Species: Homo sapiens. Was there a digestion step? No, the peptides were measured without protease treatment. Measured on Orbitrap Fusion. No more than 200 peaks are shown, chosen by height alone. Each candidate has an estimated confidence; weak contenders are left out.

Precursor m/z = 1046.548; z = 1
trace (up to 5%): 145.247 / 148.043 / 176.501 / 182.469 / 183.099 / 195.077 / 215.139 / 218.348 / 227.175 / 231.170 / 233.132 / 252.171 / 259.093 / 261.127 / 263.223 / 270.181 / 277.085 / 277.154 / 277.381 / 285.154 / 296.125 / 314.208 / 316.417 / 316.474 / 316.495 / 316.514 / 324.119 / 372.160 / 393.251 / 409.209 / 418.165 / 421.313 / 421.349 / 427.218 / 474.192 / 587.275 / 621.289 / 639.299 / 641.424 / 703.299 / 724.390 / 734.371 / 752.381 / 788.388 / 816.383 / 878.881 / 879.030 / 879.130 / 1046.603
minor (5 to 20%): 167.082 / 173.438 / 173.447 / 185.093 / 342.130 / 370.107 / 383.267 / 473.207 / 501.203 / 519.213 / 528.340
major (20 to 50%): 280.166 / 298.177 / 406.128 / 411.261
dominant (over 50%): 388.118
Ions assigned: 231.170 [y2+] | 528.340 [y5+] | 641.424 [y6+] | 259.093 [b2+] | 406.128 [b3+] | 519.213 [b4+] | 703.299 [b6+] | 816.383 [b7+] | 342.130 [b3-CH4SO+] | 501.203 [b4-H2O+] | 639.299 [b6-CH4SO+] | 752.381 [b7-CH4SO+] | 788.388 [a7+]
Sequence: EEM(ox)LPSILV (confident)
PTMs: oxidation on M3
Molecular formula: C46H79N9O16S
Theoretical neutral mass: 1045.5365 Da
Share of listed intensity explained: 23%
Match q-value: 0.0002
From protein: Coatomer subunit gamma-1 (COPG1, Q9Y678)
Taxon: Homo sapiens
Stretches of unproven order: P5-S6, L8-V9